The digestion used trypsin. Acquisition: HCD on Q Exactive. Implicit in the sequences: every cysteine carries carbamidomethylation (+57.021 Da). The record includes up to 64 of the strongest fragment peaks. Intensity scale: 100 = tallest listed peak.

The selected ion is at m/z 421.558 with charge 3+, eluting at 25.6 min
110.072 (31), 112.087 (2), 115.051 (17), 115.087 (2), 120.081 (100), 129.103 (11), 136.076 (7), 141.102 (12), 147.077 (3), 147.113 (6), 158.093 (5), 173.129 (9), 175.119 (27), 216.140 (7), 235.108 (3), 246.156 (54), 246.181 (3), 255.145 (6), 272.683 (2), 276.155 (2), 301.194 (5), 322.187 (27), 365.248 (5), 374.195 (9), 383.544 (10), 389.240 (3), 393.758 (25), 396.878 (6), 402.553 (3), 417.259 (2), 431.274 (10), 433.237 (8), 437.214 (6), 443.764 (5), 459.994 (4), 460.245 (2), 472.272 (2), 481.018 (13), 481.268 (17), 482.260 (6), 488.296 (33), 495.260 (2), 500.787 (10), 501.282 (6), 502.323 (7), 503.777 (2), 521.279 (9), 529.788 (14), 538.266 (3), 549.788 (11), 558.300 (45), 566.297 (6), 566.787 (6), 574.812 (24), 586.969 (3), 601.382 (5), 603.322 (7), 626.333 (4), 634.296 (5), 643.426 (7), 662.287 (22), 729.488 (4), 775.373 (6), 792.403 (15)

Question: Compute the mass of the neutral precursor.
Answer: 1261.652 Da. Working: subtract the proton mass 1.00728 from the m/z, then multiply by 3.

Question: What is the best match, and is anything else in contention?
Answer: FDRENLK(+114.04)AR
Confidence: 0.99

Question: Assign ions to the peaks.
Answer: y1 at 175.119, y2 at 246.156, y3 at 488.296, y4 at 601.382, y4^2+ at 301.194, y7^2+ at 500.787, y8^2+ at 558.300, b5 at 662.287, b6 at 775.373, y1-NH3 at 158.093, y8-NH3^2+ at 549.788, a2 at 235.108, a5 at 634.296, imm(R-NH3) at 112.087, imm(F) at 120.081

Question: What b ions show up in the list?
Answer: b5 and b6.

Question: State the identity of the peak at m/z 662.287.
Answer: Ion b5 is the peak at m/z 662.287: the first 5 residues (FDREN), charge 1+.

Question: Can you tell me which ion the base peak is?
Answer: The peak at m/z 120.081 is the ion imm(F), which here means the immonium ion of phenylalanine.